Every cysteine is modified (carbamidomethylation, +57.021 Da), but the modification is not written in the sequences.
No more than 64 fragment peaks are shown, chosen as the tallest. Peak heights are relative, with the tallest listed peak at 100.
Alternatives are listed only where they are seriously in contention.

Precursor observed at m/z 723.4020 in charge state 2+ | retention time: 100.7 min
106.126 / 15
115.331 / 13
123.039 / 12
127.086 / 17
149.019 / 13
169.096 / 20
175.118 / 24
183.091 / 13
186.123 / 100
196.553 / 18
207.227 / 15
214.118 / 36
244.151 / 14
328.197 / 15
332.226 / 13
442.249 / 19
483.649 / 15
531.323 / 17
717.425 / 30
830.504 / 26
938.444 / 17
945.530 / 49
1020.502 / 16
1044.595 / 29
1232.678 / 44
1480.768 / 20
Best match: NVSTVDLSVSVLGR
Probability correct: 0.99
Elemental formula: C61H108N18O22
Monoisotopic mass: 1444.7886 Da
Cleavages seen: 7 of 13
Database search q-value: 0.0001
Organism: Sparus aurata
Observed mass: 1444.789 Da
Residues the ladder does not order: N1-V2, S3-T4, S8-V9, S10-G13
Peak annotations: 175.118 y1 | 186.123 a2 | 214.118 b2 | 328.197 y3-NH3 | 531.323 y5 | 717.425 y7 | 830.504 y8 | 945.530 y9 | 1044.595 y10 | 1232.678 y12

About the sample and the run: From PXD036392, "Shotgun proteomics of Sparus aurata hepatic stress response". This sample is of Sparus aurata origin. Sample details: material: liver; trial: net handling; time: 45 days. Enzymatic digestion was performed using trypsin. Spectrometer: Q Exactive.